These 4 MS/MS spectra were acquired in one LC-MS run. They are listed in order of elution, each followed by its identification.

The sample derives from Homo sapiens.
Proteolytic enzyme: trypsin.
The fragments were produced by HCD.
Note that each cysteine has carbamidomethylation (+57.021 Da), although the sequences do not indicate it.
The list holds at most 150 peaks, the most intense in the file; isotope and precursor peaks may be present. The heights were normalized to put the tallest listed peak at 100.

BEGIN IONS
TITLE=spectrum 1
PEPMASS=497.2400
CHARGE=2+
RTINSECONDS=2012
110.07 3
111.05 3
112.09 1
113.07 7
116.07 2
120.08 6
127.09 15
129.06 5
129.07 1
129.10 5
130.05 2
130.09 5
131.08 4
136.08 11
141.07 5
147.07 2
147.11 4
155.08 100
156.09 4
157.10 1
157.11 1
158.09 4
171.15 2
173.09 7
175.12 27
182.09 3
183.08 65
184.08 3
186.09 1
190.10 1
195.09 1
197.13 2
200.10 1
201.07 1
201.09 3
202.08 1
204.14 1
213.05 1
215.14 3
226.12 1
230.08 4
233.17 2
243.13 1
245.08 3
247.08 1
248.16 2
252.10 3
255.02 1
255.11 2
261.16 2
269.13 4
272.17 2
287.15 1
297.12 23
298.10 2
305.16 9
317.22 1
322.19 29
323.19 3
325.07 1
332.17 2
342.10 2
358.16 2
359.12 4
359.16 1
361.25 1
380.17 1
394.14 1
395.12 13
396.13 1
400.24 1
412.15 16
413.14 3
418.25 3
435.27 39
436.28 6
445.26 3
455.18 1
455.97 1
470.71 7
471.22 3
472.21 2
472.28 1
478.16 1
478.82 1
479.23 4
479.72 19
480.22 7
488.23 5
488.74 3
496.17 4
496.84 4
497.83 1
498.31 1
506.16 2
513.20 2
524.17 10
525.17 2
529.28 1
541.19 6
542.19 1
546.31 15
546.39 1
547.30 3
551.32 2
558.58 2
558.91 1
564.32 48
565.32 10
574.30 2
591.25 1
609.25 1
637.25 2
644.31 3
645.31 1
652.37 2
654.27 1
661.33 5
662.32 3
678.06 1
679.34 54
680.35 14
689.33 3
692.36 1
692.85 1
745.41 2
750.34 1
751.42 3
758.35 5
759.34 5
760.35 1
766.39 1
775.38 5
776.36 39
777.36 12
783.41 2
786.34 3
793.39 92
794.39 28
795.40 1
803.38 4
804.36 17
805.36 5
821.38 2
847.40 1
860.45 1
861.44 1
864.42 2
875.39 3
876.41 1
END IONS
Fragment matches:
  175.12 y1 +R
  322.19 y2 +F
  435.27 y3 +L
  564.32 y4 +E
  679.34 y5 +D
  793.39 y6 +N
  864.42 y7 +A
  130.05 b1 +[+42.0106]-S
  201.09 b2 +A
  157.11 y1-H2O
  158.09 y1-NH3
  305.16 y2-NH3
  418.25 y3-NH3
  546.31 y4-H2O
  661.33 y5-H2O
  662.32 y5-NH3
  775.38 y6-H2O
  776.36 y6-NH3
  847.40 y7-NH3
  183.08 b2-H2O
  297.12 b3-H2O
  298.10 b3-NH3
  412.15 b4-H2O
  541.19 b5-H2O
  654.27 b6-H2O
  173.09 a2
  488.23 p-H2O^2+
  186.09 AN internal
  202.08 ND-CO internal
  215.14 EL-CO internal
  230.08 ND internal
  233.17 LF-CO internal
  243.13 EL internal
  245.08 DE internal
  261.16 LF internal
  358.16 DEL internal
  359.12 NDE internal
  472.21 NDEL internal
  112.09 imm R-NH3
  120.08 imm F
  184.08 b2-H2O 13C
  323.19 y2 13C
  359.16 DEL internal 13C
  436.28 y3 13C
  542.19 b5-H2O 13C
  565.32 y4 13C
  680.35 y5 13C
  777.36 y6-NH3 13C
  794.39 y6 13C
  795.40 y6 13C2
Top candidate: [+42.0106]-SANDELFR (prob. 0.99)
Mods: acetylation on the N-terminus; Intensity explained: 61%; Bonds covered: 7 of 7

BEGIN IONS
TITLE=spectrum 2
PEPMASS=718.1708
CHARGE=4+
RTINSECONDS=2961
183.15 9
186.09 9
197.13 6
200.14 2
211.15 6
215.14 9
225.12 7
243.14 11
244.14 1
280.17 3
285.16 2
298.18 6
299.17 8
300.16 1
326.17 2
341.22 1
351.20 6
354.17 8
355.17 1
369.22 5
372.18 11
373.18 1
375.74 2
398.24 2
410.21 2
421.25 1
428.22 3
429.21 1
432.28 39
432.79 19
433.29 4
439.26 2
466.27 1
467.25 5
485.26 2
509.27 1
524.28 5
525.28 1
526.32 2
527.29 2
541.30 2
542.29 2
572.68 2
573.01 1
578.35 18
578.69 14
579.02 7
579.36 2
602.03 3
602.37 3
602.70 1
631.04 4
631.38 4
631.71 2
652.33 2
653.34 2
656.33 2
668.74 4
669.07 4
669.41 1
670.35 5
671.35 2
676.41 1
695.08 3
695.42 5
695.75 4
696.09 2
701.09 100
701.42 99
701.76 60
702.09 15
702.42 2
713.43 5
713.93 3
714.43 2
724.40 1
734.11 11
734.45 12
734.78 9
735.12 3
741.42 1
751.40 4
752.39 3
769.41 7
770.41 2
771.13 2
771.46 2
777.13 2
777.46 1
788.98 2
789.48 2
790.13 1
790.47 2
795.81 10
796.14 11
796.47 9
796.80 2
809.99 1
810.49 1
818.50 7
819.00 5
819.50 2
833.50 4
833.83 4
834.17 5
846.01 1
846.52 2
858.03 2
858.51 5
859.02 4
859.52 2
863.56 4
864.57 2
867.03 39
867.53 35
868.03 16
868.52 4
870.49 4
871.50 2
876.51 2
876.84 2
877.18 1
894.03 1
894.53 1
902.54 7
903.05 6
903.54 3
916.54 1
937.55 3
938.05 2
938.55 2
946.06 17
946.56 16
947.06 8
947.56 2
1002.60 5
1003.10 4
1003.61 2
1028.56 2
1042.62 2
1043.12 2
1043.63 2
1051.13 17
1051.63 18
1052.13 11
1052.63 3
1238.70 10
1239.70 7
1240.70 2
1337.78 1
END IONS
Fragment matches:
  375.74 y6^2+
  863.56 y7 +L
  432.28 y7^2+
  713.43 y12^2+
  818.50 y14^2+ +PL
  867.03 y15^2+ +P
  578.35 y15^3+
  902.54 y16^2+ +A
  602.03 y16^3+
  946.06 y17^2+ +S
  631.04 y17^3+
  1002.60 y18^2+ +L
  668.74 y18^3+
  1051.13 y19^2+ +P
  701.09 y19^3+
  734.11 y20^3+ +V
  795.81 y22^3+ +GQ
  833.50 y23^3+ +L
  876.51 y24^3+ +E
  243.14 b2 +EL
  372.18 b3 +E
  485.26 b4 +L
  542.29 b5 +G
  670.35 b6 +Q
  769.41 b7 +V
  809.99 y14-NH3^2+
  858.03 y15-H2O^2+
  858.51 y15-NH3^2+
  894.03 y16-NH3^2+
  937.55 y17-NH3^2+
  1042.62 y19-NH3^2+
  225.12 b2-H2O
  354.17 b3-H2O
  467.25 b4-H2O
  524.28 b5-H2O
  652.33 b6-H2O
  751.40 b7-H2O
  215.14 a2
  741.42 a7
  183.15 PL-CO internal
  186.09 GQ internal
  197.13 VP internal
  211.15 PL internal
  280.17 PLS-H2O internal
  285.16 GQV internal
  298.18 PLS internal
  299.17 LGQ internal
  300.16 ELG internal
  326.17 PDL internal
  369.22 PLSA internal
  398.24 LGQV internal
  428.22 ELGQ internal
  466.27 PLSAP internal
  244.14 b2 13C
  355.17 b3-H2O 13C
  373.18 b3 13C
  432.79 y7^2+ 13C
  433.29 y7^2+ 13C2
  525.28 b5-H2O 13C
  578.69 y15^3+ 13C
  579.02 y15^3+ 13C2
  579.36 y15^3+ 13C3
  602.37 y16^3+ 13C
  602.70 y16^3+ 13C2
  631.38 y17^3+ 13C
  631.71 y17^3+ 13C2
  653.34 b6-H2O 13C
  669.07 y18^3+ 13C
  669.41 y18^3+ 13C2
  671.35 b6 13C
  701.42 y19^3+ 13C
  701.76 y19^3+ 13C2
  702.09 y19^3+ 13C3
  713.93 y12^2+ 13C
  714.43 y12^2+ 13C2
  734.45 y20^3+ 13C
  734.78 y20^3+ 13C2
  735.12 y20^3+ 13C3
  770.41 b7 13C
  796.14 y22^3+ 13C
  796.47 y22^3+ 13C2
  796.80 y22^3+ 13C3
  810.49 y14-NH3^2+ 13C
  819.00 y14^2+ 13C
  819.50 y14^2+ 13C2
  833.83 y23^3+ 13C
  834.17 y23^3+ 13C2
  859.02 y15-NH3^2+ 13C
  859.52 y15-NH3^2+ 13C2
  864.57 y7 13C
  867.53 y15^2+ 13C
  868.03 y15^2+ 13C2
  868.52 y15^2+ 13C3
  876.84 y24^3+ 13C
  877.18 y24^3+ 13C2
  894.53 y16-NH3^2+ 13C
  903.05 y16^2+ 13C
  903.54 y16^2+ 13C2
  938.05 y17-NH3^2+ 13C
  938.55 y17-NH3^2+ 13C2
  946.56 y17^2+ 13C
  947.06 y17^2+ 13C2
  947.56 y17^2+ 13C3
  1003.10 y18^2+ 13C
  1003.61 y18^2+ 13C2
  1043.12 y19-NH3^2+ 13C
  1051.63 y19^2+ 13C
  1052.13 y19^2+ 13C2
  1052.63 y19^2+ 13C3
Top candidate: ELELGQVPLSAPPLPPRPDLPPRKPR (prob. 0.99)
Mods: none; Intensity explained: 91%; Bonds covered: 14 of 25

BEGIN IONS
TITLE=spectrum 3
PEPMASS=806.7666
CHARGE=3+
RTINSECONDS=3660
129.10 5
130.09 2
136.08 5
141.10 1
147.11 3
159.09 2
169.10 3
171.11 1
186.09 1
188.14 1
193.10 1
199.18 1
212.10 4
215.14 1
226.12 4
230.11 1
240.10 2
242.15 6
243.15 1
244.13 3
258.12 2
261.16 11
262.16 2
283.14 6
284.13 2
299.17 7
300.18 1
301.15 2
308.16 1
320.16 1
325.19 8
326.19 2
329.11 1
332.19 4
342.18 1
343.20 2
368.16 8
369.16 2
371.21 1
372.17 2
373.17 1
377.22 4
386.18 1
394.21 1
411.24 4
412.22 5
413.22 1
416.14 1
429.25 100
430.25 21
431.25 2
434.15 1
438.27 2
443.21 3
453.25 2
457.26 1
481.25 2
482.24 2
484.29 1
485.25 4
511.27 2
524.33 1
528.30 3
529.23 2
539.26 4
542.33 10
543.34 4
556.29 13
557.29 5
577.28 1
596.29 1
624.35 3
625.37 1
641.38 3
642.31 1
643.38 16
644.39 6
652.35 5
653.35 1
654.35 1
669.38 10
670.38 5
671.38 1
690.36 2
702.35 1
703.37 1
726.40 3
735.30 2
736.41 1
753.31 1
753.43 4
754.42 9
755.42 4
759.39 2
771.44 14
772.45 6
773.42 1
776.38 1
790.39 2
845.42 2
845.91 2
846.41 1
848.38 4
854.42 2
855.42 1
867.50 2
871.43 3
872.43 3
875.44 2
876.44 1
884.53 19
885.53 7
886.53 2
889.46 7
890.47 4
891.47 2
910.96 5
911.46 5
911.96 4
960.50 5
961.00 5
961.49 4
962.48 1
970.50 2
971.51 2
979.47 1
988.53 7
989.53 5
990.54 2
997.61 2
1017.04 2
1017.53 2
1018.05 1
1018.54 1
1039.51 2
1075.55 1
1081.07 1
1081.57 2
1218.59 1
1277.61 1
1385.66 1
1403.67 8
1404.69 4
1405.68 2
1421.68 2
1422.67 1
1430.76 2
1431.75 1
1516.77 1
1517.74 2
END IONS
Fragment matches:
  147.11 y1 +K
  261.16 y2 +N
  332.19 y3 +A
  429.25 y4 +P
  542.33 y5 +I
  643.38 y6 +T
  771.44 y7 +Q
  884.53 y8 +L
  997.61 y9 +I
  1430.76 y14
  171.11 b2 +LG
  299.17 b3 +Q
  485.25 b4 +W
  556.29 b5 +A
  669.38 b6 +I
  726.40 b7 +G
  889.46 b8 +Y
  988.53 b9 +V
  1421.68 b14
  129.10 y1-H2O
  130.09 y1-NH3
  244.13 y2-NH3
  411.24 y4-H2O
  412.22 y4-NH3
  625.37 y6-H2O
  753.43 y7-H2O
  754.42 y7-NH3
  377.22 y7-H2O^2+
  867.50 y8-NH3
  539.26 b5-NH3
  652.35 b6-NH3
  872.43 b8-NH3
  971.51 b9-NH3
  1403.67 b14-H2O
  1517.74 b15-NH3
  457.26 a4
  528.30 a5
  641.38 a6
  141.10 PA-CO internal
  169.10 PA internal
  186.09 GQ internal
  212.10 QT-H2O internal
  215.14 TI internal
  230.11 QT internal
  242.15 LQ internal
  258.12 WA internal
  283.14 PAN internal
  320.16 GYV internal
  325.19 LQT-H2O internal
  343.20 LQT internal
  371.21 WAI internal
  372.17 GQW internal
  373.17 DGSI internal
  443.21 GQWA internal
  136.08 imm Y
  159.09 imm W
  262.16 y2 13C
  300.18 b3 13C
  413.22 y4-NH3 13C
  430.25 y4 13C
  431.25 y4 13C2
  543.34 y5 13C
  557.29 b5 13C
  644.39 y6 13C
  653.35 b6-NH3 13C
  670.38 b6 13C
  671.38 b6 13C2
  772.45 y7 13C
  885.53 y8 13C
  886.53 y8 13C2
  890.47 b8 13C
  891.47 b8 13C2
  989.53 b9 13C
  990.54 b9 13C2
Top candidate: LGQWAIGYVSSDGSILQTIPANK (prob. 0.99)
Mods: none; Intensity explained: 75%; Bonds covered: 17 of 22

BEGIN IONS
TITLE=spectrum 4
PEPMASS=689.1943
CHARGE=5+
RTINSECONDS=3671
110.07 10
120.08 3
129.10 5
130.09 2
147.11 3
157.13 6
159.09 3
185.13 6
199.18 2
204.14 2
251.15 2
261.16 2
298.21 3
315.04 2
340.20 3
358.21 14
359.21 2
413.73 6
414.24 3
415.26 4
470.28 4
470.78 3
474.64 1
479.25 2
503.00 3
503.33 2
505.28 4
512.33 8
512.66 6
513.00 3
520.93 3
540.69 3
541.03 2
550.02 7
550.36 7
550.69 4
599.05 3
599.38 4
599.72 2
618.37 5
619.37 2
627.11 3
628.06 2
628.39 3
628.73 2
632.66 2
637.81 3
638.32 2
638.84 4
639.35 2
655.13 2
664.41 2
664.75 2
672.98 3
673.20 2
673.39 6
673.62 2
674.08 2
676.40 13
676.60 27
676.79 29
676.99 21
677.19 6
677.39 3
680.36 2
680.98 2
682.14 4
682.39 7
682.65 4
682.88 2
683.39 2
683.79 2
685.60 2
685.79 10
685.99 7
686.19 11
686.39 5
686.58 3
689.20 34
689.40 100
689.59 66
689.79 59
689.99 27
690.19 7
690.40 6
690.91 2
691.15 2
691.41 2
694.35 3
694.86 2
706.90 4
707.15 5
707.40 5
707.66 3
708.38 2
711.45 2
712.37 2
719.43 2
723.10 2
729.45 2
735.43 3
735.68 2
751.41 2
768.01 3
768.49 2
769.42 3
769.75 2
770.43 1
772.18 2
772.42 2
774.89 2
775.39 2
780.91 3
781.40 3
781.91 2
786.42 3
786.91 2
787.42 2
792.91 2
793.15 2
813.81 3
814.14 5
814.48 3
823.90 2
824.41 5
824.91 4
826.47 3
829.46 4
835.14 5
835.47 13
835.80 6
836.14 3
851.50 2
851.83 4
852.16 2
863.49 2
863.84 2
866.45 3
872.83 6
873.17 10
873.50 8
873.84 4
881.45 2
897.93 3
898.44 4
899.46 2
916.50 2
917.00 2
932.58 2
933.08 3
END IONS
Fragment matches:
  147.11 y1 +K
  204.14 y2 +G
  261.16 y3 +G
  358.21 y4 +P
  505.28 y5 +F
  618.37 y6 +L
  826.47 y8 +HA
  413.73 y8^2+
  470.28 y9^2+ +L
  638.84 y12^2+ +HAE
  712.37 y13^2+ +M[+15.9949]
  520.93 y14^3+ +H
  824.41 y15^2+ +S
  897.93 y16^2+ +F
  711.45 b13^2+
  474.64 b13^3+
  512.33 b14^3+ +I
  550.02 b15^3+ +I
  599.05 b16^3+ +F
  628.06 b17^3+ +S
  835.14 b22^3+
  872.83 b23^3+ +L
  129.10 y1-H2O
  130.09 y1-NH3
  340.20 y4-H2O
  932.58 b17-H2O^2+
  933.08 b17-NH3^2+
  685.60 p-H2O^5+
  685.79 p-NH3^5+
  298.21 LAI internal
  110.07 imm H
  120.08 imm F
  359.21 y4 13C
  414.24 y8^2+ 13C
  470.78 y9^2+ 13C
  512.66 b14^3+ 13C
  513.00 b14^3+ 13C2
  550.36 b15^3+ 13C
  550.69 b15^3+ 13C2
  599.38 b16^3+ 13C
  599.72 b16^3+ 13C2
  619.37 y6 13C
  628.39 b17^3+ 13C
  628.73 b17^3+ 13C2
  685.99 p-NH3^5+ 13C
  686.19 p-NH3^5+ 13C2
  686.39 p-NH3^5+ 13C3
  824.91 y15^2+ 13C
  835.47 b22^3+ 13C
  835.80 b22^3+ 13C2
  836.14 b22^3+ 13C3
  873.17 b23^3+ 13C
  873.50 b23^3+ 13C2
  873.84 b23^3+ 13C3
  898.44 y16^2+ 13C
Top candidate: AGSRLRRQLAKLAIIFSHM[+15.9949]HAELHALFPGGK (prob. 0.99)
Mods: oxidation on M19; Intensity explained: 29%; Bonds covered: 15 of 30